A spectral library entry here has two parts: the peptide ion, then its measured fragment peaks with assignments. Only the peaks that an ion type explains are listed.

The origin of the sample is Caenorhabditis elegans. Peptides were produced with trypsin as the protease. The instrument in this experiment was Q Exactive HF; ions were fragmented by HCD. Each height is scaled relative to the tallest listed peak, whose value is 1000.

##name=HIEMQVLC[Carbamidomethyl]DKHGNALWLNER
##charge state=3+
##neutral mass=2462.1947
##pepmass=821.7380
n,MZ,rel_int,assignment
1,175.12,104,y1
2,223.15,1000,a2
3,251.15,583,b2
4,362.18,107,b3-H2O
5,531.29,78,y4
6,605.31,182,y10++
7,639.29,83,b5
8,687.33,74,b11-H2O++
9,717.36,64,y5
10,806.88,74,y13++
11,830.45,67,y6
12,863.43,74,y14++
13,1042.50,66,y17++
14,1072.56,483,y9
15,1107.03,328,y18++
16,1163.58,77,y19++
17,1209.61,267,y10
//
How sure: 0.99